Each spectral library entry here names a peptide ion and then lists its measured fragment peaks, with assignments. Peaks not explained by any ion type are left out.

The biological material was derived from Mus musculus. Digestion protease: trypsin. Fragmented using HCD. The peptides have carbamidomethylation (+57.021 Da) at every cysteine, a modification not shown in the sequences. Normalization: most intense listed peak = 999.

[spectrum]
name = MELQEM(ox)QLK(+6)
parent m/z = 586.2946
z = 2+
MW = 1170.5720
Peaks
101.071 = 84 immonium Q
102.055 = 99 immonium E
104.053 = 859 immonium M
135.122 = 371 y1-H2O
136.106 = 159 y1-NH3
153.133 = 398 y1
233.095 = 999 a2
261.090 = 917 b2
266.216 = 95 y2
374.174 = 119 b3
541.311 = 127 y4
670.353 = 100 y5
798.414 = 116 y6
847.502 = 196 y7-CH4SO
Certainty: high, 99%

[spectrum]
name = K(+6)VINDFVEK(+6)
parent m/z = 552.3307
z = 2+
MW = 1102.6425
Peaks
84.045 = 31 immonium E-H2O
86.097 = 328 immonium L/I
102.056 = 82 immonium E
120.082 = 224 immonium F
135.123 = 999 y1-H2O
136.107 = 150 y1-NH3
153.133 = 180 y1
206.196 = 27 a2
216.179 = 35 b2-H2O
217.166 = 31 b2-NH3
264.166 = 192 y2-H2O
282.176 = 81 y2
343.162 = 84 internal IND
377.147 = 123 internal NDF
381.244 = 41 y3
442.228 = 32 internal VIND
476.212 = 29 internal NDFV
528.312 = 41 y4
576.344 = 43 b5
757.383 = 25 y6
870.466 = 153 y7
Certainty: high, 99%

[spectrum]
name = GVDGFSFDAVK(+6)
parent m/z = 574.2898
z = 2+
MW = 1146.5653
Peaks
120.081 = 242 immonium F
129.102 = 999 a2
135.122 = 25 y1-H2O
136.106 = 20 y1-NH3
153.133 = 108 y1
157.097 = 187 b2
207.113 = 27 internal FS-CO
235.108 = 27 internal FS
252.202 = 36 y2
320.125 = 35 internal DGF
323.238 = 75 y3
334.140 = 29 internal FDA
350.134 = 81 internal SFD
421.172 = 75 internal SFDA
438.265 = 32 y4
585.331 = 66 y5
672.366 = 99 y6
876.455 = 33 y8
991.477 = 78 y9
Certainty: high, 99%

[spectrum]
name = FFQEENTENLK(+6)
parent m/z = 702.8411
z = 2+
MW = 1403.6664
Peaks
101.071 = 119 immonium Q
102.056 = 32 immonium E
120.081 = 999 immonium F
135.122 = 62 y1-H2O
136.106 = 27 y1-NH3
153.133 = 75 y1
216.098 = 60 internal NT
226.082 = 31 internal EN-H2O
240.097 = 31 internal QE-H2O
244.093 = 142 internal EN
258.108 = 62 internal QE
266.217 = 37 y2
267.149 = 429 a2
276.134 = 70 internal FQ
295.144 = 34 b2
327.128 = 30 internal ENT-H2O
345.141 = 21 internal ENT
380.259 = 73 y3
509.304 = 20 y4
610.350 = 23 y5
706.380 = 24 y6-H2O
724.391 = 76 y6
835.417 = 23 y7-H2O
853.433 = 78 y7
982.471 = 79 y8
1093.509 = 66 y9-NH3
1110.537 = 22 y9
Certainty: high, 99%